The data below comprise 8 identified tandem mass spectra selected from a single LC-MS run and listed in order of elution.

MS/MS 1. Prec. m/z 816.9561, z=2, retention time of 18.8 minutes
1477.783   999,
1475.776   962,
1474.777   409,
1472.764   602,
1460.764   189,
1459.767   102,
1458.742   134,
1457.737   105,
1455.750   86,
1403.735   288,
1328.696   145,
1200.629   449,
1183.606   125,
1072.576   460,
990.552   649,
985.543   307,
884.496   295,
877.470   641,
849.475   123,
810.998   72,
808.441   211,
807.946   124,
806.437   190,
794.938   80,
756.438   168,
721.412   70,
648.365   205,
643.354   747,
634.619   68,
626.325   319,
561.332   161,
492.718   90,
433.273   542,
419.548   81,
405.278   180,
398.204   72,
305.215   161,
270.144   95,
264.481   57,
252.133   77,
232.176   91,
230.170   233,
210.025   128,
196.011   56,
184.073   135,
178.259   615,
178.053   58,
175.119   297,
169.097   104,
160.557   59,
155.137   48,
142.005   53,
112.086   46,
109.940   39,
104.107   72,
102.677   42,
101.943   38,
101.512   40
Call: [TMTpro]-QQSTGAIPATQAR
Confidence: 0.99
PTMs: a TMTpro tag on the N-terminus; Share of listed intensity explained: 52%; Backbone bonds with an ion: 8 of 12; Source protein: Target of Myb1 membrane trafficking protein (Tom1, O88746); Location: 403-415; Protein's organism: Mus musculus; Residues whose order the peaks leave open: P8-A12
Matched peaks:
1477.783   999 n/a,
1475.776   962 n/a,
1474.777   409 n/a,
1472.764   602 n/a,
1460.764   189 n/a,
1459.767   102 n/a,
1458.742   134 n/a,
1457.737   105 n/a,
1455.750   86 n/a,
1403.735   288 n/a,
1328.696   145 n/a,
1200.629   449 y12,
1183.606   125 y12-NH3,
1072.576   460 y11,
990.552   649 b7,
985.543   307 y10,
884.496   295 y9,
877.470   641 b6,
849.475   123 a6,
810.998   72 n/a,
808.441   211 precursor-NH3^2,
807.946   124 precursor-H2O^2,
806.437   190 b5,
794.938   80 n/a,
756.438   168 y7,
721.412   70 n/a,
648.365   205 b3,
643.354   747 y6,
634.619   68 n/a,
626.325   319 y6-NH3,
561.332   161 b2,
492.718   90 n/a,
433.273   542 b1,
419.548   81 n/a,
405.278   180 a1,
398.204   72 PATQ internal,
305.215   161 cleaved tag,
270.144   95 PAT internal,
264.481   57 n/a,
252.133   77 PAT-H2O internal,
232.176   91 n/a,
230.170   233 n/a,
210.025   128 n/a,
196.011   56 n/a,
184.073   135 n/a,
178.259   615 n/a,
178.053   58 n/a,
175.119   297 y1,
169.097   104 PA internal,
160.557   59 n/a,
155.137   48 n/a,
142.005   53 n/a,
112.086   46 imm. R-NH3,
109.940   39 n/a,
104.107   72 n/a,
102.677   42 n/a,
101.943   38 n/a,
101.512   40 n/a

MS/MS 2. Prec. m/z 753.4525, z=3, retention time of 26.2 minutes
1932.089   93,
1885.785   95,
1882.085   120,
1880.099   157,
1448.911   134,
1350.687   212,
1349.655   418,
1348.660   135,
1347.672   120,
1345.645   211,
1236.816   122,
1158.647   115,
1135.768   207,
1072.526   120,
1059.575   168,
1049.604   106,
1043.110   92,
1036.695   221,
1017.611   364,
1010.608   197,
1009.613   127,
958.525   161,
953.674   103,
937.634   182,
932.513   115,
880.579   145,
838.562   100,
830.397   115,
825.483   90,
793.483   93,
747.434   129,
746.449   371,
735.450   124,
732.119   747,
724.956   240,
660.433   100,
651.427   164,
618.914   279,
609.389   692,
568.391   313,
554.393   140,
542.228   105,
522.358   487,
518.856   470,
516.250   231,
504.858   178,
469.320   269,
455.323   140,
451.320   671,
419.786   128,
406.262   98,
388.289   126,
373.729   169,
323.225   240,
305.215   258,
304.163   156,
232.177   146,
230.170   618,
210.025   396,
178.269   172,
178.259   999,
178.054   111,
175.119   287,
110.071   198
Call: [TMTpro]-TK[TMTpro]VVVTM[Oxidation]EHSAK[TMTpro]
Confidence: 0.99
PTMs: a TMTpro tag on the N-terminus, a TMTpro tag on K2, oxidation on M7 and a TMTpro tag on K12; Share of listed intensity explained: 45%; Backbone bonds with an ion: 10 of 11; Source protein: Succinyl-CoA:3-ketoacid coenzyme A transferase 1, mitochondrial (Oxct1, Q9D0K2); Location: 435-446; Protein's organism: Mus musculus; Residues whose order the peaks leave open: M7-E8
Matched peaks:
1932.089   93 n/a,
1885.785   95 n/a,
1882.085   120 n/a,
1880.099   157 n/a,
1448.911   134 n/a,
1350.687   212 n/a,
1349.655   418 n/a,
1348.660   135 n/a,
1347.672   120 n/a,
1345.645   211 n/a,
1236.816   122 b6,
1158.647   115 y8-CH4SO,
1135.768   207 b5,
1072.526   120 n/a,
1059.575   168 y7-CH4SO,
1049.604   106 n/a,
1043.110   92 n/a,
1036.695   221 b4,
1017.611   364 n/a,
1010.608   197 n/a,
1009.613   127 n/a,
958.525   161 y6-CH4SO,
953.674   103 n/a,
937.634   182 b3,
932.513   115 n/a,
880.579   145 n/a,
838.562   100 b2,
830.397   115 n/a,
825.483   90 b9^2,
793.483   93 n/a,
747.434   129 n/a,
746.449   371 y4,
735.450   124 n/a,
732.119   747 precursor-CH4SO^3,
724.956   240 n/a,
660.433   100 n/a,
651.427   164 n/a,
618.914   279 b6^2,
609.389   692 y3,
568.391   313 b5^2,
554.393   140 n/a,
542.228   105 n/a,
522.358   487 y2,
518.856   470 b4^2,
516.250   231 n/a,
504.858   178 n/a,
469.320   269 b3^2,
455.323   140 n/a,
451.320   671 y1,
419.786   128 b2^2,
406.262   98 b1,
388.289   126 n/a,
373.729   169 y4^2,
323.225   240 n/a,
305.215   258 cleaved tag,
304.163   156 n/a,
232.177   146 n/a,
230.170   618 n/a,
210.025   396 n/a,
178.269   172 n/a,
178.259   999 n/a,
178.054   111 n/a,
175.119   287 n/a,
110.071   198 imm. H

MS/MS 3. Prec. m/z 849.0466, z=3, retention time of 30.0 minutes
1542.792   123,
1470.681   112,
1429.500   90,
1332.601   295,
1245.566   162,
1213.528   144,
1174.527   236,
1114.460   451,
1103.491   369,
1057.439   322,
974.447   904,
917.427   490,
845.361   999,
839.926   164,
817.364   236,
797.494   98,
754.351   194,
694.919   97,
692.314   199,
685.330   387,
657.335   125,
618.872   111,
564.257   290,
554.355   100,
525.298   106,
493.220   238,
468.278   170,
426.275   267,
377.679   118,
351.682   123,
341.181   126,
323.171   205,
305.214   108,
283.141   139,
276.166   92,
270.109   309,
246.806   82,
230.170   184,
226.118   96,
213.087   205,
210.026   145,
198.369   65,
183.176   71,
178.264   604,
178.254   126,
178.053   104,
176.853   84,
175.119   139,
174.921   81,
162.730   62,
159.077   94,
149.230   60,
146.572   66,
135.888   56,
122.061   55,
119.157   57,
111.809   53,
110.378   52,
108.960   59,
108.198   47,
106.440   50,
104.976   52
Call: [TMTpro]-YGC[Carbamidomethyl]C[Carbamidomethyl]PDGVSAAEGPQQAGC[Carbamidomethyl]TR
Confidence: 0.99
PTMs: a TMTpro tag on the N-terminus, carbamidomethylation on C3, carbamidomethylation on C4 and carbamidomethylation on C19; Share of listed intensity explained: 65%; Backbone bonds with an ion: 17 of 20; Source protein: Papilin (Papln, Q9EPX2); Location: 659-679; Protein's organism: Mus musculus; Residues whose order the peaks leave open: P5-D6, P14-Q15, G18-C19
Matched peaks:
1542.792   123 n/a,
1470.681   112 y15-H2O,
1429.500   90 n/a,
1332.601   295 y13,
1245.566   162 y12,
1213.528   144 b8,
1174.527   236 y11,
1114.460   451 b7,
1103.491   369 y10,
1057.439   322 b6,
974.447   904 y9,
917.427   490 y8,
845.361   999 b4,
839.926   164 n/a,
817.364   236 a4,
797.494   98 n/a,
754.351   194 n/a,
694.919   97 n/a,
692.314   199 y6,
685.330   387 b3,
657.335   125 a3,
618.872   111 n/a,
564.257   290 y5,
554.355   100 n/a,
525.298   106 b2,
493.220   238 y4,
468.278   170 b1,
426.275   267 n/a,
377.679   118 n/a,
351.682   123 n/a,
341.181   126 n/a,
323.171   205 n/a,
305.214   108 cleaved tag,
283.141   139 GPQ internal,
276.166   92 y2,
270.109   309 PDG internal,
246.806   82 n/a,
230.170   184 n/a,
226.118   96 PQ internal,
213.087   205 PD internal,
210.026   145 n/a,
198.369   65 n/a,
183.176   71 n/a,
178.264   604 n/a,
178.254   126 n/a,
178.053   104 n/a,
176.853   84 n/a,
175.119   139 y1,
174.921   81 n/a,
162.730   62 n/a,
159.077   94 SA internal,
149.230   60 n/a,
146.572   66 n/a,
135.888   56 n/a,
122.061   55 n/a,
119.157   57 n/a,
111.809   53 n/a,
110.378   52 n/a,
108.960   59 n/a,
108.198   47 n/a,
106.440   50 n/a,
104.976   52 n/a

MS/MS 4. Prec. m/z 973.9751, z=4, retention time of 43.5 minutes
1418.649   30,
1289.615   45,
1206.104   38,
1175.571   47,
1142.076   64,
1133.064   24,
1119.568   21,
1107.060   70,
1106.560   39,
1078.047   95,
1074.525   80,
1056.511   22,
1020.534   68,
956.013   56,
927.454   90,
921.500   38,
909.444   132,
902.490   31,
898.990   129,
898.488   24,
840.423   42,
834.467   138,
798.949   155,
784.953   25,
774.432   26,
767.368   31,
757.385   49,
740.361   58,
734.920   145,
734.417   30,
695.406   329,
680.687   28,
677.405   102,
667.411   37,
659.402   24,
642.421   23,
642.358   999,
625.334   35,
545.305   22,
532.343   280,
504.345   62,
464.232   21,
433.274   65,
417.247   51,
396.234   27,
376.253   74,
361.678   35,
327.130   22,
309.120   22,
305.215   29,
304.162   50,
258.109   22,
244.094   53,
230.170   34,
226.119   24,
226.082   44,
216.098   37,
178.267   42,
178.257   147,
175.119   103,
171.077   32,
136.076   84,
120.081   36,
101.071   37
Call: [TMTpro]-AGVYPEK[TMTpro]DQAENEDGAQENTFSM[Oxidation]DPQLER
Confidence: 0.90
PTMs: a TMTpro tag on the N-terminus, a TMTpro tag on K7 and oxidation on M23; Share of listed intensity explained: 84%; Backbone bonds with an ion: 22 of 28; Source protein: Dynamin-2 (Dnm2, P39054); Location: 623-651; Protein's organism: Mus musculus; Residues whose order the peaks leave open: P5-E6, E18-M23
Matched peaks:
1418.649   30 y12-CH4SO,
1289.615   45 y11-CH4SO,
1206.104   38 b17^2,
1175.571   47 y10-CH4SO,
1142.076   64 b16^2,
1133.064   24 b16-H2O^2,
1119.568   21 n/a,
1107.060   70 b15^2 iso1,
1106.560   39 b15^2,
1078.047   95 b14^2,
1074.525   80 y9-CH4SO,
1056.511   22 n/a,
1020.534   68 b13^2,
956.013   56 b12^2,
927.454   90 y8-CH4SO,
921.500   38 b6,
909.444   132 n/a,
902.490   31 PEK[TMTpro]DQ internal,
898.990   129 b11^2,
898.488   24 n/a,
840.423   42 y7-CH4SO,
834.467   138 b10^2,
798.949   155 b9^2,
784.953   25 n/a,
774.432   26 PEK[TMTpro]D internal,
767.368   31 n/a,
757.385   49 y6,
740.361   58 y6-NH3,
734.920   145 b8^2,
734.417   30 n/a,
695.406   329 b4,
680.687   28 n/a,
677.405   102 b7^2,
667.411   37 a4,
659.402   24 PEK[TMTpro] internal,
642.421   23 n/a,
642.358   999 y5,
625.334   35 y5-NH3,
545.305   22 y4,
532.343   280 b3,
504.345   62 a3,
464.232   21 n/a,
433.274   65 b2,
417.247   51 y3,
396.234   27 n/a,
376.253   74 b1,
361.678   35 n/a,
327.130   22 n/a,
309.120   22 n/a,
305.215   29 cleaved tag,
304.162   50 y2,
258.109   22 QE internal,
244.094   53 DQ internal,
230.170   34 n/a,
226.119   24 PQ internal,
226.082   44 n/a,
216.098   37 NT internal,
178.267   42 n/a,
178.257   147 n/a,
175.119   103 y1,
171.077   32 n/a,
136.076   84 imm. Y,
120.081   36 imm. F,
101.071   37 imm. Q

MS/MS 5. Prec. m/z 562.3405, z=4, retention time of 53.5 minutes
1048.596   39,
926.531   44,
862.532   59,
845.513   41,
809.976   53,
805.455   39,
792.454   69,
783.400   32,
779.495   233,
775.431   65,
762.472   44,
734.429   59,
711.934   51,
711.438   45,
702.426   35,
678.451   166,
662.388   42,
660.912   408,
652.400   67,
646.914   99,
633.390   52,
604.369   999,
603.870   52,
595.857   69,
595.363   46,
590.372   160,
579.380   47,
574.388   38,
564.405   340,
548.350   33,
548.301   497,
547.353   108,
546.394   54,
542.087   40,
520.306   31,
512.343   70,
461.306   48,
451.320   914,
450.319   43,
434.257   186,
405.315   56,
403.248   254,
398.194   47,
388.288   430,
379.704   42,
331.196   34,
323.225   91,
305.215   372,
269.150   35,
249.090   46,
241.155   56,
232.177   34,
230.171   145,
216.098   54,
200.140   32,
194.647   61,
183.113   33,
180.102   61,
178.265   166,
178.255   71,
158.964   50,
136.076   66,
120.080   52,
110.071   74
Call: [TMTpro]-ENLNK[TMTpro]LM[Oxidation]TNLK[TMTpro]
Confidence: 0.99
PTMs: a TMTpro tag on the N-terminus, a TMTpro tag on K5, oxidation on M7 and a TMTpro tag on K11; Share of listed intensity explained: 62%; Backbone bonds with an ion: 9 of 10; Residues whose order the peaks leave open: L3-N4
Matched peaks:
1048.596   39 n/a,
926.531   44 y5,
862.532   59 y5-CH4SO,
845.513   41 n/a,
809.976   53 n/a,
805.455   39 n/a,
792.454   69 n/a,
783.400   32 n/a,
779.495   233 y4,
775.431   65 b4,
762.472   44 y4-NH3,
734.429   59 b7^2,
711.934   51 n/a,
711.438   45 n/a,
702.426   35 n/a,
678.451   166 y3,
662.388   42 n/a,
660.912   408 b6^2,
652.400   67 b6-NH3^2,
646.914   99 n/a,
633.390   52 a3,
604.369   999 b5^2,
603.870   52 n/a,
595.857   69 b5-NH3^2,
595.363   46 b5-H2O^2,
590.372   160 n/a,
579.380   47 n/a,
574.388   38 n/a,
564.405   340 y2,
548.350   33 n/a,
548.301   497 b2,
547.353   108 NK[TMTpro] internal,
546.394   54 y2-H2O,
542.087   40 n/a,
520.306   31 y6^2,
512.343   70 n/a,
461.306   48 n/a,
451.320   914 y1,
450.319   43 n/a,
434.257   186 b1,
405.315   56 n/a,
403.248   254 n/a,
398.194   47 n/a,
388.288   430 n/a,
379.704   42 n/a,
331.196   34 n/a,
323.225   91 n/a,
305.215   372 cleaved tag,
269.150   35 n/a,
249.090   46 M[Oxidation]T internal,
241.155   56 n/a,
232.177   34 n/a,
230.171   145 n/a,
216.098   54 TN internal,
200.140   32 n/a,
194.647   61 n/a,
183.113   33 n/a,
180.102   61 n/a,
178.265   166 n/a,
178.255   71 n/a,
158.964   50 n/a,
136.076   66 n/a,
120.080   52 n/a,
110.071   74 n/a

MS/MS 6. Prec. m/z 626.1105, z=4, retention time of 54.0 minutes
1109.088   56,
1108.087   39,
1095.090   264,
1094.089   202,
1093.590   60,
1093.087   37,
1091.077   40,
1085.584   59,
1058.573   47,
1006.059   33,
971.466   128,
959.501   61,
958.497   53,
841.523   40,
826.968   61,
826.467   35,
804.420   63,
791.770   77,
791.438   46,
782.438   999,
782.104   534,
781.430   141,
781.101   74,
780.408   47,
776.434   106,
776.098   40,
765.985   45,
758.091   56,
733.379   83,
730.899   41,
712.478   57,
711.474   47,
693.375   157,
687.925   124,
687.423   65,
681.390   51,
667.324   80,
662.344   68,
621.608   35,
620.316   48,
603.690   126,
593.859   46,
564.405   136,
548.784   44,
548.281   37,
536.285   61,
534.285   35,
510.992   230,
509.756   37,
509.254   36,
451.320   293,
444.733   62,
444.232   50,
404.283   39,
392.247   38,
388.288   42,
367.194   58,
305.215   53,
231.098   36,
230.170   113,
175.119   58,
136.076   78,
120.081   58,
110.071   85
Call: [TMTpro]-SVSDYDGK[TMTpro]LSSFK[TMTpro]R
Confidence: 0.99
PTMs: a TMTpro tag on the N-terminus, a TMTpro tag on K8 and a TMTpro tag on K13; Share of listed intensity explained: 20%; Backbone bonds with an ion: 7 of 13; Source protein: Protein disulfide-isomerase (P4hb, P09103); Location: 266-279; Protein's organism: Mus musculus; Residues whose order the peaks leave open: S3-D4, Y5-D6, G7-K8, L9-S10, S11-K13
Matched peaks:
1109.088   56 n/a,
1108.087   39 n/a,
1095.090   264 n/a,
1094.089   202 n/a,
1093.590   60 n/a,
1093.087   37 n/a,
1091.077   40 n/a,
1085.584   59 n/a,
1058.573   47 n/a,
1006.059   33 y12^2,
971.466   128 b6,
959.501   61 n/a,
958.497   53 n/a,
841.523   40 y4,
826.968   61 n/a,
826.467   35 n/a,
804.420   63 n/a,
791.770   77 n/a,
791.438   46 n/a,
782.438   999 n/a,
782.104   534 n/a,
781.430   141 n/a,
781.101   74 n/a,
780.408   47 n/a,
776.434   106 b13^3,
776.098   40 n/a,
765.985   45 y8^2,
758.091   56 n/a,
733.379   83 n/a,
730.899   41 b8^2,
712.478   57 n/a,
711.474   47 n/a,
693.375   157 b4,
687.925   124 n/a,
687.423   65 n/a,
681.390   51 n/a,
667.324   80 n/a,
662.344   68 n/a,
621.608   35 precursor-H2O^4,
620.316   48 n/a,
603.690   126 y10^3,
593.859   46 n/a,
564.405   136 n/a,
548.784   44 n/a,
548.281   37 n/a,
536.285   61 n/a,
534.285   35 n/a,
510.992   230 y8^3,
509.756   37 n/a,
509.254   36 n/a,
451.320   293 n/a,
444.733   62 n/a,
444.232   50 n/a,
404.283   39 n/a,
392.247   38 b1,
388.288   42 n/a,
367.194   58 n/a,
305.215   53 cleaved tag,
231.098   36 n/a,
230.170   113 n/a,
175.119   58 y1,
136.076   78 imm. Y,
120.081   58 imm. F,
110.071   85 n/a
Apparently also in the isolation window: [TMTpro]-DNAGAATEEFIK[TMTpro], 3+, precursor 625.34. Ions: y1 451.320, b2 534.285, y2 564.405, b4 662.344, y3 711.474, b5 733.379, b6 804.420

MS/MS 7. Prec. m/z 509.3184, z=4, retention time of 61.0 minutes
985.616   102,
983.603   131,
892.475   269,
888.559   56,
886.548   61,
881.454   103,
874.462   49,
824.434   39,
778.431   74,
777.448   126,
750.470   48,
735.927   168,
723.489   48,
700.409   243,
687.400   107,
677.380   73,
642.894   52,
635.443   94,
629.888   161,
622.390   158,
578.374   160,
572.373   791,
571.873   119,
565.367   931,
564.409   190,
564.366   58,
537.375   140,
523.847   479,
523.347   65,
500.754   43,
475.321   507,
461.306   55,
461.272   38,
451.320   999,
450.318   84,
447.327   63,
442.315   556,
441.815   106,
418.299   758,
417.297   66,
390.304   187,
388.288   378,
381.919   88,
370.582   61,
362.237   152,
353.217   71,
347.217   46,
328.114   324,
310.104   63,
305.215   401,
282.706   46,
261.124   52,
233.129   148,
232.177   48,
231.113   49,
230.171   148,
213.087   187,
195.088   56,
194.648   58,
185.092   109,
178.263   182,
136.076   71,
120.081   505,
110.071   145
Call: [TMTpro]-GIFTK[TMTpro]EDALK[TMTpro]
Confidence: 0.99
PTMs: a TMTpro tag on the N-terminus, a TMTpro tag on K5 and a TMTpro tag on K10; Share of listed intensity explained: 33%; Backbone bonds with an ion: 8 of 9; Source protein: Pyruvate dehydrogenase protein X component, mitochondrial (Pdhx, Q8BKZ9); Location: 209-218; Protein's organism: Mus musculus; Residues whose order the peaks leave open: T4-K5
Matched peaks:
985.616   102 n/a,
983.603   131 n/a,
892.475   269 n/a,
888.559   56 n/a,
886.548   61 n/a,
881.454   103 n/a,
874.462   49 n/a,
824.434   39 n/a,
778.431   74 TK[TMTpro]ED internal,
777.448   126 n/a,
750.470   48 y4,
735.927   168 b8^2,
723.489   48 n/a,
700.409   243 b7^2,
687.400   107 n/a,
677.380   73 K[TMTpro]ED internal,
642.894   52 b6^2,
635.443   94 y3,
629.888   161 n/a,
622.390   158 b3,
578.374   160 b5^2,
572.373   791 n/a,
571.873   119 n/a,
565.367   931 n/a,
564.409   190 y2,
564.366   58 n/a,
537.375   140 n/a,
523.847   479 n/a,
523.347   65 n/a,
500.754   43 n/a,
475.321   507 b2,
461.306   55 n/a,
461.272   38 n/a,
451.320   999 y1,
450.318   84 n/a,
447.327   63 a2,
442.315   556 n/a,
441.815   106 n/a,
418.299   758 n/a,
417.297   66 n/a,
390.304   187 n/a,
388.288   378 n/a,
381.919   88 n/a,
370.582   61 n/a,
362.237   152 b1,
353.217   71 n/a,
347.217   46 n/a,
328.114   324 n/a,
310.104   63 n/a,
305.215   401 cleaved tag,
282.706   46 y2^2,
261.124   52 n/a,
233.129   148 n/a,
232.177   48 n/a,
231.113   49 n/a,
230.171   148 n/a,
213.087   187 n/a,
195.088   56 n/a,
194.648   58 n/a,
185.092   109 n/a,
178.263   182 n/a,
136.076   71 n/a,
120.081   505 imm. F,
110.071   145 n/a

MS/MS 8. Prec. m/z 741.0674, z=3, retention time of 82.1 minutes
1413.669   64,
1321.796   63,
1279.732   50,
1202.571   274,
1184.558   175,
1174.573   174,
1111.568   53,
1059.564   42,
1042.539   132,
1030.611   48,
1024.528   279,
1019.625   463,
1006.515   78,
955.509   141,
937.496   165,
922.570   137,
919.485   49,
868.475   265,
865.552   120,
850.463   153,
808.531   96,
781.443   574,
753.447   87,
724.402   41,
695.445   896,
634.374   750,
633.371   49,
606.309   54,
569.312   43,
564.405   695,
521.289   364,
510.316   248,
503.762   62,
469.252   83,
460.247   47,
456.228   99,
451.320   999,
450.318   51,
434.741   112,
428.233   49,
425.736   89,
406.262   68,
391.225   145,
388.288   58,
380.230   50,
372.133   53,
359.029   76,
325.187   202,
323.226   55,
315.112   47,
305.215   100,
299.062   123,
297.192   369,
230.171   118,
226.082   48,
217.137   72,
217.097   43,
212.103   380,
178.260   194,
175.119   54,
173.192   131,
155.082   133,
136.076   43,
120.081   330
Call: [TMTpro]-TDLFSSSC[Carbamidomethyl]PGGIMLK[TMTpro]
Confidence: 0.99
PTMs: a TMTpro tag on the N-terminus, carbamidomethylation on C8 and a TMTpro tag on K15; Share of listed intensity explained: 77%; Backbone bonds with an ion: 14 of 14; Source protein: Apolipoprotein M (Apom, Q9Z1R3); Location: 123-137; Protein's organism: Mus musculus; Residues whose order the peaks leave open: none
Matched peaks:
1413.669   64 b11,
1321.796   63 n/a,
1279.732   50 n/a,
1202.571   274 b8,
1184.558   175 b8-H2O,
1174.573   174 a8,
1111.568   53 n/a,
1059.564   42 n/a,
1042.539   132 b7,
1030.611   48 n/a,
1024.528   279 b7-H2O,
1019.625   463 y7,
1006.515   78 n/a,
955.509   141 b6,
937.496   165 b6-H2O,
922.570   137 y6,
919.485   49 n/a,
868.475   265 b5,
865.552   120 y5,
850.463   153 b5-H2O,
808.531   96 y4,
781.443   574 b4,
753.447   87 a4,
724.402   41 n/a,
695.445   896 y3,
634.374   750 b3,
633.371   49 n/a,
606.309   54 n/a,
569.312   43 PGGIML internal,
564.405   695 y2,
521.289   364 b2,
510.316   248 y7^2,
503.762   62 n/a,
469.252   83 n/a,
460.247   47 n/a,
456.228   99 PGGIM internal,
451.320   999 y1,
450.318   51 n/a,
434.741   112 n/a,
428.233   49 n/a,
425.736   89 n/a,
406.262   68 b1,
391.225   145 n/a,
388.288   58 n/a,
380.230   50 n/a,
372.133   53 C[Carbamidomethyl]PGG internal,
359.029   76 n/a,
325.187   202 PGGI internal,
323.226   55 n/a,
315.112   47 C[Carbamidomethyl]PG internal,
305.215   100 cleaved tag,
299.062   123 n/a,
297.192   369 n/a,
230.171   118 n/a,
226.082   48 n/a,
217.137   72 n/a,
217.097   43 n/a,
212.103   380 PGG internal,
178.260   194 n/a,
175.119   54 n/a,
173.192   131 n/a,
155.082   133 PG internal,
136.076   43 n/a,
120.081   330 imm. F

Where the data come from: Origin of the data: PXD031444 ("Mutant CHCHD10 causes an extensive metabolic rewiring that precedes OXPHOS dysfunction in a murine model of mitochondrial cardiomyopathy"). Taxon: Mus musculus. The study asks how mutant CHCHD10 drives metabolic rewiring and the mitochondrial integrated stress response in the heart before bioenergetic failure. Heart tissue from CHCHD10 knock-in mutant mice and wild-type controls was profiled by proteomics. Experimental condition: material: heart. Digestion of the proteins employed trypsin. Precursors were fragmented using HCD; instrument: Orbitrap Fusion Lumos.